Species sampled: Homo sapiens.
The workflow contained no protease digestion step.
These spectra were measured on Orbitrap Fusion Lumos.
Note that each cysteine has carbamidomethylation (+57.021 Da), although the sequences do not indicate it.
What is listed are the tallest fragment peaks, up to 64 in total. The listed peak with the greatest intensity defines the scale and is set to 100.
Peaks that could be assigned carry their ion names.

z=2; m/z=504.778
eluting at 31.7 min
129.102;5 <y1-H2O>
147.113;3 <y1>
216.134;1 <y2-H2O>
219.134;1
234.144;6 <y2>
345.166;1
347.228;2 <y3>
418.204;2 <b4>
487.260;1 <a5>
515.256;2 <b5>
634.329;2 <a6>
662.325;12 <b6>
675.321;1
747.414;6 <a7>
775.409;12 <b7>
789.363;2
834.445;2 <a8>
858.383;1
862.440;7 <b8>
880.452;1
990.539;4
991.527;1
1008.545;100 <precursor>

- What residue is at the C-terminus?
  Residue: lysine (K).

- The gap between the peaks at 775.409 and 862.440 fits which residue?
  A residue mass of 87.032, that of serine (S), matches the observed gap of 87.031.

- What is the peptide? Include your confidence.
  RSSSPFLSK, 0.99

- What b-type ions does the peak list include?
  b4, b5, b6, b7 and b8.

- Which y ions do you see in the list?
  y1, y2 and y3.